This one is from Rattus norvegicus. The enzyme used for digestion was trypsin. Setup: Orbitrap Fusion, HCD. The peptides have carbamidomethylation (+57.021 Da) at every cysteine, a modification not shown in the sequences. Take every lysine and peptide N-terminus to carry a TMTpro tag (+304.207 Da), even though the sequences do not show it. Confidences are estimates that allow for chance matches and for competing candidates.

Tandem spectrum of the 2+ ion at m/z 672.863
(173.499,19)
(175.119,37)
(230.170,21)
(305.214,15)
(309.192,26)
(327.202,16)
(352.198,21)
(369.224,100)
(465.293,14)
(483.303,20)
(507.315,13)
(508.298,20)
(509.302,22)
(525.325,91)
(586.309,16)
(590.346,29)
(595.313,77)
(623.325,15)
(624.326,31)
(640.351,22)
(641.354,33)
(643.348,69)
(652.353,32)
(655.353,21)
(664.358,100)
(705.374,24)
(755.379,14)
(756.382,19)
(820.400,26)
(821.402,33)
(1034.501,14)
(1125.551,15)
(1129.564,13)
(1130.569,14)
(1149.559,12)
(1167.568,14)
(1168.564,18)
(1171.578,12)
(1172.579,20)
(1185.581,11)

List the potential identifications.
1) GLDDDRPPR (secure)

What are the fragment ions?
175.119	y1 +R
369.224	y3 +PP
525.325	y4 +R
640.351	y5 +D
755.379	y6 +D
590.346	b3 +GLD
705.374	b4 +D
820.400	b5 +D
352.198	y3-NH3
507.315	y4-H2O
508.298	y4-NH3
623.325	y5-NH3
305.214	whole tag